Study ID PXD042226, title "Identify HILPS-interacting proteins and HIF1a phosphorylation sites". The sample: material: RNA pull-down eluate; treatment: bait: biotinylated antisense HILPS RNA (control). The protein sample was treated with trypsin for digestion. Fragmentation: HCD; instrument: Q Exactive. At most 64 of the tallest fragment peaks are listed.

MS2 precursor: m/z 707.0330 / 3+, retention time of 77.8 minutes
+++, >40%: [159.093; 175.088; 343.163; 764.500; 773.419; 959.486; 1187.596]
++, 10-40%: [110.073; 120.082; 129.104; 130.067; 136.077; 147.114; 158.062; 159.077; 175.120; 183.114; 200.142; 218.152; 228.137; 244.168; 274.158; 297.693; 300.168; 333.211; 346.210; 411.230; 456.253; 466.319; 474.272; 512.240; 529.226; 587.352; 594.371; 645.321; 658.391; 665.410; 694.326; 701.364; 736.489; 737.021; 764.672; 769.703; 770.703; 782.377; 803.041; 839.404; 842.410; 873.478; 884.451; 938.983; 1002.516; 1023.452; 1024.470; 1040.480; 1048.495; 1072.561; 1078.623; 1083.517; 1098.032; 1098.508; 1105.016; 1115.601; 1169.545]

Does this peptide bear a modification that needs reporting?
Yes. Reportable: oxidation on W11.

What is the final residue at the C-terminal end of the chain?
Lysine, K.

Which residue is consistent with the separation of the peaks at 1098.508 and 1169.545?
The gap is 71.037, which matches alanine (A), residue mass 71.037.

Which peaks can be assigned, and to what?
immonium H (110.073) | y1-H2O (129.104) | y1 (147.114) | immonium W (159.093) | b3-H2O++ (175.120) | y2 (244.168) | b5++ (297.693) | b6++ (333.211) | b4 (466.319) | y9-H2O++ (512.240) | b5 (594.371) | y6 (645.321) | b6 (665.410) | parent-NH3+++ (701.364) | b14++ (773.419) | y7 (782.377) | y8 (839.404) | y9-NH3 (1024.470) | b10 (1078.623) | y10 (1098.508) | y11 (1169.545)

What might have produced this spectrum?
RIPVQAVWAGW[Oxidation]GHASENPK (90%)

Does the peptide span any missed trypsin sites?
The chain stayed uncut after R1, which makes 1.

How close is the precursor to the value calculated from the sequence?
The expected m/z is 707.0326, making the error +0.6 ppm.

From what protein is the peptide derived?
Acetyl-CoA carboxylase 1 (ACACA, Q13085), residues 199 to 217 (shared; other genes: 1).